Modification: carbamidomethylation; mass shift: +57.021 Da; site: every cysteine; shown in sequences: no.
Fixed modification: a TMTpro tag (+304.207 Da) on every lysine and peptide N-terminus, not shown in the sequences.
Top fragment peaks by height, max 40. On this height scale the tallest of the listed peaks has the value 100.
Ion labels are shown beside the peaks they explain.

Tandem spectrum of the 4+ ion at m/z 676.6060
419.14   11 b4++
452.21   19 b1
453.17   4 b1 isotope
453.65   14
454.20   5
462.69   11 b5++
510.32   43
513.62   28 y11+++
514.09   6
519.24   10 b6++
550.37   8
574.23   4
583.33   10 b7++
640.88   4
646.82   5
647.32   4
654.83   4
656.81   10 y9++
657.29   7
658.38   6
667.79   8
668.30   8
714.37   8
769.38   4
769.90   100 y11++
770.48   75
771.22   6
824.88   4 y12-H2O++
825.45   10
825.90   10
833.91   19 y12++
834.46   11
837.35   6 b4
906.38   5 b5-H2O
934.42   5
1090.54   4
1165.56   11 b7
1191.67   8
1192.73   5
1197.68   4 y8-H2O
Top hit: M[Oxidation]PCQSLQPEPINTPTHTK
Assignment confidence: 90%
Runners-up: none close
Modified residues: oxidation on M1
Molecular formula: C104[13C]14H193N27[15N]4O36S2
Intensity explained: 48%
Bonds covered: 6 of 17
Source protein: Proliferation marker protein Ki-67 (MKI67, P46013)
Organism: Homo sapiens
Observed mass: 2702.395 Da
Order not fixed by the main ion series: P2-Q4, P8-E9, P10-K18

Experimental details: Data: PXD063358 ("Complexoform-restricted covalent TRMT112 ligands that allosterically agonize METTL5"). Source organism: Homo sapiens. Sample conditions: strain: Ramos; material: cells; extract: streptavidin enrichment of probe-labelled proteins (protein-directed ABPP); method: TMT multiplex, MS3, Orbitrap; multiplexed conditions: DMSO or competitors FWG-1A, FWG-1B, FWG-2A, FWG-2B (50 µM, 3 h) followed by alkyne probes FWG-3A, FWG-3B, FWG-4A, FWG-4B (10 µM, 1 h); fraction: 07. The digesting enzyme was trypsin. MS2 fragmentation method: CID. MS2 resolution: low (0.5 m/z tolerance).